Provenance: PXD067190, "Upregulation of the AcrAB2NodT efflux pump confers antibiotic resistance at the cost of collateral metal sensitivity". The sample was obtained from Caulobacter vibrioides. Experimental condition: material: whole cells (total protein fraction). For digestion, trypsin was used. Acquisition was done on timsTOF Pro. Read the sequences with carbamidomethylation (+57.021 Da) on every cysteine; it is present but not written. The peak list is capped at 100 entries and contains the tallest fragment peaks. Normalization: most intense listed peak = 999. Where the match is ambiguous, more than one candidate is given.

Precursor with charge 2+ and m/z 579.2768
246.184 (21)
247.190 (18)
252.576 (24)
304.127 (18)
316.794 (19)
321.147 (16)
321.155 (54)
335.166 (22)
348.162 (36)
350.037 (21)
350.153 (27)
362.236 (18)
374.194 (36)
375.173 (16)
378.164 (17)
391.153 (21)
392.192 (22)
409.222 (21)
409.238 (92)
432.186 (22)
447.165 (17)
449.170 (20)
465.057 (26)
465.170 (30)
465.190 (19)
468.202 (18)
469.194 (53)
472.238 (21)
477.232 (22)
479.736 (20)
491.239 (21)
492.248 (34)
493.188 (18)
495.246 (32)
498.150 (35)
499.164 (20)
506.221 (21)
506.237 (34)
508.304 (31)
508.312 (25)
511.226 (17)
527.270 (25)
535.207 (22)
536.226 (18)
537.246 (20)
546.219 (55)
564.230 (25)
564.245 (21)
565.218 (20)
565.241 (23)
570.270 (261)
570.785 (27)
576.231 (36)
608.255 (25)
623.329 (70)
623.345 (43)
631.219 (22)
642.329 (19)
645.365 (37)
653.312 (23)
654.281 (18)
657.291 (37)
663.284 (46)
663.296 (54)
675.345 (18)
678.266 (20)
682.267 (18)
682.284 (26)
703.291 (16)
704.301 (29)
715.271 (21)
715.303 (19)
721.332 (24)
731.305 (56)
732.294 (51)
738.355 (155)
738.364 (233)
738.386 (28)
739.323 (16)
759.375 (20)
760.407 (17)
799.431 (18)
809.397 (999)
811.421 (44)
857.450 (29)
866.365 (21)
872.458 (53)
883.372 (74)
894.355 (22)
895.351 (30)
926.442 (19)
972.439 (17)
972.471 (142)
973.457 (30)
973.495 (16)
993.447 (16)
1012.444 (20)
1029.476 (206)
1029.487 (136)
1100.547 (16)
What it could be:
  GAGYADDVYVK, confident
Modified residues: none
Monoisotopic mass: 1156.5401 Da
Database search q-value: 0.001
Neutral mass: 1156.539 Da
Residues the ladder does not order: V10-K11
Ion assignments:
246.184 → y2
409.238 → y3
508.312 → y4
623.345 → y5
738.364 → y6
809.397 → y7
972.471 → y8
1029.487 → y9
1100.547 → y10
535.207 → b6
721.332 → y6-NH3
1012.444 → y9-NH3
506.237 → y9-H2O++
731.305 → b8-H2O
894.355 → b9-H2O
993.447 → b10-H2O
570.270 → precursor-H2O++
378.164 → internal DVY
477.232 → internal DVYV